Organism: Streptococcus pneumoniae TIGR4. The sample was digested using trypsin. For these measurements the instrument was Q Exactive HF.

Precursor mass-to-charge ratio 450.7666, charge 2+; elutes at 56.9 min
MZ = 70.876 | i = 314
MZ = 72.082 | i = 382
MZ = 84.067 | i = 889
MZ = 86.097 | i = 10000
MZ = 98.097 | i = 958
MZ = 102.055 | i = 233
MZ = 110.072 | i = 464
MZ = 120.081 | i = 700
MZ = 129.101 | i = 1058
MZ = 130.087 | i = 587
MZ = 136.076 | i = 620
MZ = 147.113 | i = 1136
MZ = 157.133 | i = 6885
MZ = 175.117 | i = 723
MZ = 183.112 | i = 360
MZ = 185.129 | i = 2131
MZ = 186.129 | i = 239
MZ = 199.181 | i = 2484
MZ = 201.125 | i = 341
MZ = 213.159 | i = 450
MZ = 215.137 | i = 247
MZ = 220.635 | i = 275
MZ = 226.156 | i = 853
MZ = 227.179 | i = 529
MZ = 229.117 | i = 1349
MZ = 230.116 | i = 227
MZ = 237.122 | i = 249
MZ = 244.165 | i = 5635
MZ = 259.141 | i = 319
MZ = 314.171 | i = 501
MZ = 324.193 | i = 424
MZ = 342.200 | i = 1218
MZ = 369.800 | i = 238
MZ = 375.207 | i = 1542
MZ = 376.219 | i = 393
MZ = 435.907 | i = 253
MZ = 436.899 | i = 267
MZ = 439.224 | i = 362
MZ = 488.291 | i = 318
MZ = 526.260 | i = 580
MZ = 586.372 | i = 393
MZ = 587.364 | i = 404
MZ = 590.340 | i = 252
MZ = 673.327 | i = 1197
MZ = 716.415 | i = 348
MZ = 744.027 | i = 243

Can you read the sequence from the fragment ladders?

The precursor ion (m/z 450.7666, charge 2+) has a neutral mass of 899.519 Da.

Reading the y ions from the C-terminus, with water plus a proton (19.018) as the start:
y1 147.113: +128.095 = K
y2 244.165: +97.052 = P
y3 375.207: +131.042 = M
y4 488.291: +113.084 = L/I
y5 587.364: +99.073 = V
From the final y ion to the full peptide (MH+): 313.16 = an unassigned stretch

b series | from N-terminus | start H+ (1.007):
b2 185.129: +184.122 = maybe A + L/I; order not shown
b3 314.171: +129.042 = E

Putting the steps together: {184.122}EVLMPK. This is not a full sequence. L stands for leucine or isoleucine, which have the same mass.

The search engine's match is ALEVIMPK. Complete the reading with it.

The gap of 184.122 is AL, calculated 184.121.
The whole peptide comes to 899.515 Da, against 899.519 measured.

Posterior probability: 99%
What each peak is: 72.082: Imm-V, 86.097: Imm-L/I, 102.055: Imm-E, 129.101: y1-H2O, 130.087: y1-NH3, 147.113: y1, 157.133: a2, 185.129: b2, 201.125: EV-CO internal, 213.159: VI internal, 226.156: y2-H2O, 229.117: EV internal, 244.165: y2, 314.171: b3, 324.193: LEV-H2O internal, 342.200: LEV internal, 375.207: y3, 488.291: y4, 587.364: y5